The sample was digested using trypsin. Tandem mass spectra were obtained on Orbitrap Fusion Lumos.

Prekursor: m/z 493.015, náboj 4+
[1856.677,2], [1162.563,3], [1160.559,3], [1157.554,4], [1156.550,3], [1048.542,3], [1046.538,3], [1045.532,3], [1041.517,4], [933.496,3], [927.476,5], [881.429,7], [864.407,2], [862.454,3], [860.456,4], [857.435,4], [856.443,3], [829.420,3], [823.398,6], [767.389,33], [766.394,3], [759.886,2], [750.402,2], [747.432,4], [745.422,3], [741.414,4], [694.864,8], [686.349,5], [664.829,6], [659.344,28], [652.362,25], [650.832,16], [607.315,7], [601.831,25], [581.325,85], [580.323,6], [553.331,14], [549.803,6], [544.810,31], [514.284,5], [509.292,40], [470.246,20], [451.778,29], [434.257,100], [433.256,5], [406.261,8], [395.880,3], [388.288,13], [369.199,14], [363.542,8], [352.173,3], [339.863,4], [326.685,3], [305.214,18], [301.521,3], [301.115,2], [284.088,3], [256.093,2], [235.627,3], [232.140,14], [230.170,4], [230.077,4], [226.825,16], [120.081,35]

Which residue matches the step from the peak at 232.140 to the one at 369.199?
Difference 137.059, in line with histidine (H) (residue mass 137.059).

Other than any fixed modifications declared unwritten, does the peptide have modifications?
Yes, modified as follows: a TMTpro tag on the N-terminus and a TMTpro tag on K8.

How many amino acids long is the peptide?
Residues: 12.

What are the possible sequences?
(tmtpro)-EFADNADK(tmtpro)THGR
Est. probability: 0.99

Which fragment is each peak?
imm. F 120.081, internal DN 230.077, y2 232.140, y4^2+ 235.627, internal ADN 301.115, y5^3+ 301.521, cleaved tag 305.214, y6^3+ 339.863, y3-17 352.173, y7^3+ 363.542, y3 369.199, a1 406.261, b1 434.257, y5^2+ 451.778, y4 470.246, y6^2+ 509.292, y7^2+ 544.810, a2 553.331, b2 581.325, y8^2+ 601.831, y9-17^2+ 650.832, b3 652.362, y9^2+ 659.344, y10-17^2+ 686.349, y10^2+ 694.864, b8^2+ 750.402, y11-17^2+ 759.886, b4 767.389, b10-18^2+ 860.456, b5-17 864.407, b5 881.429